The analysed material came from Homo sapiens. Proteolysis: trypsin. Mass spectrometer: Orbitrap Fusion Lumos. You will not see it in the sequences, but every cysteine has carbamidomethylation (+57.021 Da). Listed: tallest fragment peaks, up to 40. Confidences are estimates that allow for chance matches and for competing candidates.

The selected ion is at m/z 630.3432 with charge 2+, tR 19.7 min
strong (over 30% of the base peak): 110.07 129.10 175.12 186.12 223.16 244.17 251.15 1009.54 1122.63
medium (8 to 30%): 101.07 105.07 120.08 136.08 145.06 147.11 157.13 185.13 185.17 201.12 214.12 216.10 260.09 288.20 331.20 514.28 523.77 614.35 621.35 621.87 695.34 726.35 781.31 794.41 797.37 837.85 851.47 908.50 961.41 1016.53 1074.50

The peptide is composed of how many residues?
The peptide is 11 residues long.

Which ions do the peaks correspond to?
147.11 (y1+); 244.17 (y2+); 331.20 (y3+); 851.47 (y7+); 908.50 (y8+); 1009.54 (y9+); 1122.63 (y10+); 251.15 (b2+); 1016.53 (b9+); 129.10 (y1-H2O+); 223.16 (a2+); 621.35 (parent-H2O++); 110.07 (immonium H); 120.08 (immonium F); 136.08 (immonium Y)

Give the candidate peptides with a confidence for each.
HLTGPLYFSPK
Est. probability: 0.99

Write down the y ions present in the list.
y1, y2, y3, y7, y8, y9 and y10.